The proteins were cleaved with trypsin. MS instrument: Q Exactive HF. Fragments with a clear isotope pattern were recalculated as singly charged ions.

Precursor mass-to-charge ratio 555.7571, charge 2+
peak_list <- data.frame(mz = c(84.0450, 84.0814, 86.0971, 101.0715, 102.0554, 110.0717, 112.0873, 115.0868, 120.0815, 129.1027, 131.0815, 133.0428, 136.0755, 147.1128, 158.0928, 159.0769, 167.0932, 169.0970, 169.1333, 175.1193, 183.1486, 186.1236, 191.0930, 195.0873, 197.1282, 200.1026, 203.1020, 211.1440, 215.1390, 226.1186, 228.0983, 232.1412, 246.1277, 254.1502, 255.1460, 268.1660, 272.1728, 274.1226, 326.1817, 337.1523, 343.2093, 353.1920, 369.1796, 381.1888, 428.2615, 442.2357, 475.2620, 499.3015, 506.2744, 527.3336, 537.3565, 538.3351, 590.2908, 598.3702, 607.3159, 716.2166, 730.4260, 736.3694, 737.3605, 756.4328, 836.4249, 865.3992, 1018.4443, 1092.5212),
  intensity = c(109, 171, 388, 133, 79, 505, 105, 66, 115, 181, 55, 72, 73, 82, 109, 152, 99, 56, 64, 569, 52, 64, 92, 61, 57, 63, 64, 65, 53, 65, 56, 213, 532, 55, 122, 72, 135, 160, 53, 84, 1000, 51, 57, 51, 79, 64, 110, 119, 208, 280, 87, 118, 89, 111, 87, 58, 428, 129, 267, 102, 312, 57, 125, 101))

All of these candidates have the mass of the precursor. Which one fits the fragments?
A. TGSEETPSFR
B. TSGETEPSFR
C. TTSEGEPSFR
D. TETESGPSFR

The answer is A, TGSEETPSFR.

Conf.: 99%
Annotation:
175.1193 y1
506.2744 y4
607.3159 y5
736.3694 y6
865.3992 y7
159.0769 b2
158.0928 y1-NH3
590.2908 y5-NH3
228.0983 b3-H2O
131.0815 a2
84.0450 immonium E-H2O
102.0554 immonium E
112.0873 immonium R-NH3
120.0815 immonium F